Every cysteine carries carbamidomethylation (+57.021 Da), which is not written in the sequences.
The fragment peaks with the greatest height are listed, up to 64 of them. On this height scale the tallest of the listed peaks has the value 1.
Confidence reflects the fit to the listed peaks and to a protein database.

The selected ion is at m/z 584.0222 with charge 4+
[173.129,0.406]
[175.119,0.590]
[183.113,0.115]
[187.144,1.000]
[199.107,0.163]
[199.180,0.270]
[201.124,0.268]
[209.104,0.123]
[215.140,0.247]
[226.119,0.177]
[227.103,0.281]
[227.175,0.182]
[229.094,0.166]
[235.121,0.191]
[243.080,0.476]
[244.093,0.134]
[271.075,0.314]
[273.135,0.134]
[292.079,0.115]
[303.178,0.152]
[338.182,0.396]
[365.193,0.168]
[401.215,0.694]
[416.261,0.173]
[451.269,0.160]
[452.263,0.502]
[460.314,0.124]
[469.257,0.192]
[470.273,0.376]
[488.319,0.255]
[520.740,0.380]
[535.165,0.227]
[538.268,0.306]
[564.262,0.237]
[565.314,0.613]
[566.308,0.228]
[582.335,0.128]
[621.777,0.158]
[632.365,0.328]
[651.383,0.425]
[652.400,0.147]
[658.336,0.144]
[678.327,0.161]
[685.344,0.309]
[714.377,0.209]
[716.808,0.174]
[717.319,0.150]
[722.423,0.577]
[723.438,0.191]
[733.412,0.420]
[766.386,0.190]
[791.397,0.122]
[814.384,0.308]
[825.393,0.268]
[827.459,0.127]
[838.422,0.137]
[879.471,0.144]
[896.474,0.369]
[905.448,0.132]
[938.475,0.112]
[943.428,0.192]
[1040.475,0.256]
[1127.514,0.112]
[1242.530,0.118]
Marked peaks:
m/z 173.129: a2
m/z 175.119: y1
m/z 183.113: b2-H2O
m/z 201.124: b2
m/z 338.182: b3
m/z 365.193: internal-HLN
m/z 401.215: y3
m/z 451.269: b4
m/z 520.740: y8^2
m/z 538.268: y4
m/z 564.262: y9^2
m/z 565.314: b5
m/z 621.777: y10^2
m/z 685.344: y5
m/z 791.397: b7
m/z 814.384: y6
m/z 905.448: b8
m/z 943.428: y7
m/z 1040.475: y8
m/z 1127.514: y9
m/z 1242.530: y10
Plausible peptides: {"TVHLNPENWDSPEEFHPER": 0.99}
PTMs: none; Theoretical neutral mass: 2332.0509 Da; Cleavages seen: 15 of 18; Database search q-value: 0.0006; Residues whose order the peaks leave open: T1-V2, P6-E7, P17-E18

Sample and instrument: Proteolysis was carried out with trypsin. The technique used to fragment the peptides was HCD.